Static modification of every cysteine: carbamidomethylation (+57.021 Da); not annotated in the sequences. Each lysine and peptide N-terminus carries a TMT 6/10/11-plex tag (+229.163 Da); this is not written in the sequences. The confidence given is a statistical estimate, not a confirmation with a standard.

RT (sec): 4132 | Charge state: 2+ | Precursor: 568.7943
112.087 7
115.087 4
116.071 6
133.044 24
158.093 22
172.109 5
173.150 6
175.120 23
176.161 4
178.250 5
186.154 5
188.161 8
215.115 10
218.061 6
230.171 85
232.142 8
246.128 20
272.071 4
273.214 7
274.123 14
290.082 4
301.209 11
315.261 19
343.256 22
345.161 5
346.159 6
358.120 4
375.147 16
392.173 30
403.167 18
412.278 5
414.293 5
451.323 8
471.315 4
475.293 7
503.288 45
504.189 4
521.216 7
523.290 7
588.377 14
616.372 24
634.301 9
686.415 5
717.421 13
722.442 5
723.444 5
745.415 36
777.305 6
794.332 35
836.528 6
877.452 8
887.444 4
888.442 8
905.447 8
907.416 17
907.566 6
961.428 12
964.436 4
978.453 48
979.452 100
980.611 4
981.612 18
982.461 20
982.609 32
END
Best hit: ICLECGR (prob. 99%)
Modified residues: only the fixed ones | Formula: C43[13C]4H82N13[15N]O14S2 | Calculated monoisotopic mass: 1135.5681 Da | Precursor mass error: +5.2 ppm | Intensity explained: 53% | Bond coverage: 6 of 6 | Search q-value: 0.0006 | Protein: Diaminopimelate decarboxylase (lysA, B8G0D4) | Organism: Desulfitobacterium hafniense | Order taken from the database: none
What each peak is:
| m/z | ion |
|---|---|
| 112.087 | Imm-R-NH3 |
| 133.044 | Imm-C(cam) |
| 158.093 | y1-NH3 |
| 175.120 | y1 |
| 215.115 | y2-NH3 |
| 230.171 | whole tag |
| 232.142 | y2 |
| 315.261 | a1 |
| 343.256 | b1 |
| 375.147 | y3-NH3 |
| 392.173 | y3 |
| 403.167 | internal CLE |
| 475.293 | a2 |
| 503.288 | b2 |
| 504.189 | y4-NH3 |
| 521.216 | y4 |
| 588.377 | a3 |
| 616.372 | b3 |
| 634.301 | y5 |
| 717.421 | a4 |
| 745.415 | b4 |
| 777.305 | y6-NH3 |
| 794.332 | y6 |
| 877.452 | a5 |
| 887.444 | b5-H2O |
| 905.447 | b5 |

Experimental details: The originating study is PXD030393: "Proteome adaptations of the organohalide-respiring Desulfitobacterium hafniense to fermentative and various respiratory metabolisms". The sample was sourced from Desulfitobacterium hafniense DCB-2. Sample details: strain: DCB-2; material: cells; extract: OFF-Gel peptide fraction; fraction: 06. Proteins were proteolysed with trypsin. For these measurements the instrument was Orbitrap Fusion Lumos and fragmentation was done by HCD.